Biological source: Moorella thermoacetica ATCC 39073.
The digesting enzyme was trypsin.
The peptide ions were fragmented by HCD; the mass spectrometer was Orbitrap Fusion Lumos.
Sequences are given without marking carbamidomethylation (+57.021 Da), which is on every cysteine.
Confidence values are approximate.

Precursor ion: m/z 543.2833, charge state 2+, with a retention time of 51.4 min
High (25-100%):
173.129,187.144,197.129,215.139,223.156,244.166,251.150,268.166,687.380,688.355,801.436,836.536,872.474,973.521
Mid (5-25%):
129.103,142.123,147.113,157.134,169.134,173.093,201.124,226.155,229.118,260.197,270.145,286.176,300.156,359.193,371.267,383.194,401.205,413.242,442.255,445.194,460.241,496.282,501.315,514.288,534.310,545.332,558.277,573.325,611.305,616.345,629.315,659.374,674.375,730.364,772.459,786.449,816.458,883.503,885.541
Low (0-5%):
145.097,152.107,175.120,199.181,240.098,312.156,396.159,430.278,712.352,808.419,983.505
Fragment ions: 175.120 is y1 +R, 501.315 is y4 +LVN, 616.345 is y5 +D, 687.380 is y6 +A, 786.449 is y7 +V, 883.503 is y8 +P, 442.255 is y8^2+
Interpretation: SDPVADLVNR (fairly confident, 90%)
Chemical formula: C45H76N14O17
Matched intensity: 7%
Bonds covered: 6 of 9
Residues whose order the peaks leave open: S1-D2, L7-N9